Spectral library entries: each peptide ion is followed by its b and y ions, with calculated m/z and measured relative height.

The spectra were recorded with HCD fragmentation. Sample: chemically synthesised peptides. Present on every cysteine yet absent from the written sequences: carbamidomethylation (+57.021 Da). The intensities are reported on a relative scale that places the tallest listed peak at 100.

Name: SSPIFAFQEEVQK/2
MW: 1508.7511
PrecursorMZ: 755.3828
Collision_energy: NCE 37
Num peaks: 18
147.113 29 y1
175.071 15 b2
272.124 45 b3
275.171 49 y2
374.240 59 y3
385.208 22 b4
454.230 1 y7^2
503.282 53 y4
532.277 4 b5
603.314 3 b6
632.325 46 y5
668.351 3 y11^2
760.384 29 y6
907.452 68 y7
978.489 68 y8
1125.557 100 y9
1238.642 15 y10
1335.694 5 y11

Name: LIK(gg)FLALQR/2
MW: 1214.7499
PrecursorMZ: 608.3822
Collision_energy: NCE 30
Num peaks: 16
175.119 10 y1
227.175 18 b2
303.178 9 y2
416.262 15 y3
469.313 44 b3
487.299 36 y4
495.298 80 y7^2
551.840 64 y8^2
600.383 46 y5
616.382 6 b4
729.466 5 b5
747.451 100 y6
800.503 4 b6
913.587 3 b7
989.589 79 y7
1102.673 5 y8

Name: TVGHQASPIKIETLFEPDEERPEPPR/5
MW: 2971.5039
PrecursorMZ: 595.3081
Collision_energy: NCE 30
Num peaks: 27
175.119 3 y1
201.123 4 b2
369.224 15 y3
376.214 4 y6^2
395.204 2 b4
407.867 29 y10^3
440.735 8 y7^2
505.257 15 y8^2
523.262 2 b5
562.770 16 y9^2
566.827 3 b11^2
594.299 5 b6
595.320 23 y5
611.297 100 y10^2
631.349 3 b12^2
675.818 11 y11^2
681.331 10 b7
681.872 9 b13^2
738.414 8 b14^2
749.352 15 y12^2
751.421 1 y6
811.949 2 b15^2
856.418 2 y14^2
891.468 9 b9
920.939 2 y15^2
977.481 2 y16^2
1019.563 2 b10